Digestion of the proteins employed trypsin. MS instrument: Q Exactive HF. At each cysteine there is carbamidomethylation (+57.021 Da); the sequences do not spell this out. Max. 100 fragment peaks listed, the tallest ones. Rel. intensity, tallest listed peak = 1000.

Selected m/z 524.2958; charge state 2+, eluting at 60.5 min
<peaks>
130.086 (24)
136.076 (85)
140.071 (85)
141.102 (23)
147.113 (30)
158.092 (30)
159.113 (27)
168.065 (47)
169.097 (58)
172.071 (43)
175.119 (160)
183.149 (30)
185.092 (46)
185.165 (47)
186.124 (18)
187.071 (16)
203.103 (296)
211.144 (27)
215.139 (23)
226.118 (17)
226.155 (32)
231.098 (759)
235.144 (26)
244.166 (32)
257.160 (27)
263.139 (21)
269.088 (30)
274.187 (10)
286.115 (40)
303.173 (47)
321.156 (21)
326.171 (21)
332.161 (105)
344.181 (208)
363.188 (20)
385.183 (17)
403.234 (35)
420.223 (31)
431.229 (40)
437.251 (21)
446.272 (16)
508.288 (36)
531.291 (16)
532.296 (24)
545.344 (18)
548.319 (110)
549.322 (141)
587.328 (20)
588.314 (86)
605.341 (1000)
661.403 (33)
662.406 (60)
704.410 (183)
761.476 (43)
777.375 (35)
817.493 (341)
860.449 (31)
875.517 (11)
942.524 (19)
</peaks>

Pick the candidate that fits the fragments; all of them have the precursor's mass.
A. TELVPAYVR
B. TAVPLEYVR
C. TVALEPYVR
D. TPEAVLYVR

A; TELVPAYVR.

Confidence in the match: 0.99
Annotated peaks: y1 (175.119), y2 (274.187), y3 (437.251), y4 (508.288), y5 (605.341), y5²⁺ (303.173), y6 (704.410), y7 (817.493), b2 (231.098), b3 (344.181), y1-NH3 (158.092), y2-NH3 (257.160), y3-NH3 (420.223), y5-NH3 (588.314), b3-H2O (326.171), a2 (203.103), PA-CO internal (141.102), PA internal (169.097), YV-CO internal (235.144), YV internal (263.139), PAY internal (332.161), VPAY internal (431.229), Y immonium (136.076)